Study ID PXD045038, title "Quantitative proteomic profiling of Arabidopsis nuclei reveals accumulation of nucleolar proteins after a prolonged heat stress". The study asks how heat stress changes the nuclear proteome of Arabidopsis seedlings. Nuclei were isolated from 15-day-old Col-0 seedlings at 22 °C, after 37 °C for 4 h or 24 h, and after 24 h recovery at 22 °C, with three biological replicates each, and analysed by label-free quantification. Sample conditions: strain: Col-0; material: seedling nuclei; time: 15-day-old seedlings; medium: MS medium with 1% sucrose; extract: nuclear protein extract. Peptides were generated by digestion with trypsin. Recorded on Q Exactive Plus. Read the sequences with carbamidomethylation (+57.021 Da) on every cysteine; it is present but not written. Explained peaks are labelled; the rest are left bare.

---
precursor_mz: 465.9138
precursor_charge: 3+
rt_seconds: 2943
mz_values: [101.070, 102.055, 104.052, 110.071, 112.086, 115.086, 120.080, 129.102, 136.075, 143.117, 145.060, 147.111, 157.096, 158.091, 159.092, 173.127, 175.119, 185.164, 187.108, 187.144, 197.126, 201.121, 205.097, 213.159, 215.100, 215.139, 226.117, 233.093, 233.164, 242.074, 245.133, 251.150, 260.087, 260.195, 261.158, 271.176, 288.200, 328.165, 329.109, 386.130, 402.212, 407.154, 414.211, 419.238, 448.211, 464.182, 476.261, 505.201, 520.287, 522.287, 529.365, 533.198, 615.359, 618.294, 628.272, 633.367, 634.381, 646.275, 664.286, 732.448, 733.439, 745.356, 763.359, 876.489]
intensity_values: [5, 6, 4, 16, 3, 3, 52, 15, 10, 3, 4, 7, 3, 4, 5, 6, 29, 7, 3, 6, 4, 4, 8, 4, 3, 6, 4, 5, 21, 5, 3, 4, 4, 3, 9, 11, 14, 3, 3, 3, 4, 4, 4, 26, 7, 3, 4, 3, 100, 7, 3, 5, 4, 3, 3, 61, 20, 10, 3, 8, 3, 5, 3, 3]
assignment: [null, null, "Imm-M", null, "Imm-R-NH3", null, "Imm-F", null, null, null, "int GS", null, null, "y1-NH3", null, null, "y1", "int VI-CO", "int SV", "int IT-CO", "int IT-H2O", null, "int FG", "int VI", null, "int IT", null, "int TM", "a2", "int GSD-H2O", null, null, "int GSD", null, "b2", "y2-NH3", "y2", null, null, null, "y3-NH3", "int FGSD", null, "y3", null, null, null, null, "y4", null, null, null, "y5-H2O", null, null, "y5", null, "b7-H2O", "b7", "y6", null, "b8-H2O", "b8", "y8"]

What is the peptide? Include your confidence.
IFGSDGSVITMLR
Confidence: very high

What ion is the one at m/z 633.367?
Identity of m/z 633.367: y5 - the last 5 residues (ITMLR), charge 1+.

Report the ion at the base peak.
m/z 520.287 represents y4, namely the last 4 residues (TMLR), charge 1+.

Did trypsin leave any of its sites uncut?
Zero.